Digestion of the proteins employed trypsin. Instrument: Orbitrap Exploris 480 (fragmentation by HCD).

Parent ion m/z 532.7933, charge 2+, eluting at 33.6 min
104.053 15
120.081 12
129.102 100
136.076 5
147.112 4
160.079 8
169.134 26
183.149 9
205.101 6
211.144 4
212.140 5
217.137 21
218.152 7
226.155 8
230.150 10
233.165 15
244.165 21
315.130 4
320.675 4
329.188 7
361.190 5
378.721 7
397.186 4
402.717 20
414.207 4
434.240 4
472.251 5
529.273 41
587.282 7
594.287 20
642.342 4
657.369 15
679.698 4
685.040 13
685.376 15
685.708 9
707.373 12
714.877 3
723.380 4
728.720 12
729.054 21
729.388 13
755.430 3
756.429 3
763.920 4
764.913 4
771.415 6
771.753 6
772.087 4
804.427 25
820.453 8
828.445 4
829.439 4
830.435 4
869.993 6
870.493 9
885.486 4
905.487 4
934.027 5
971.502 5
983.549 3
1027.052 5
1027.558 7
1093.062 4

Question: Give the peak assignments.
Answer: y1 147.112 | y2 218.152 | y6 594.287 | y7 707.373 | y8 804.427 | y8++ 402.717 | y1-H2O 129.102 | a2 233.165 | Imm-F 120.081

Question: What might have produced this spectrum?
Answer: FLPLGGFDAK (prob. 99%)

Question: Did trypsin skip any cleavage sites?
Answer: None were missed.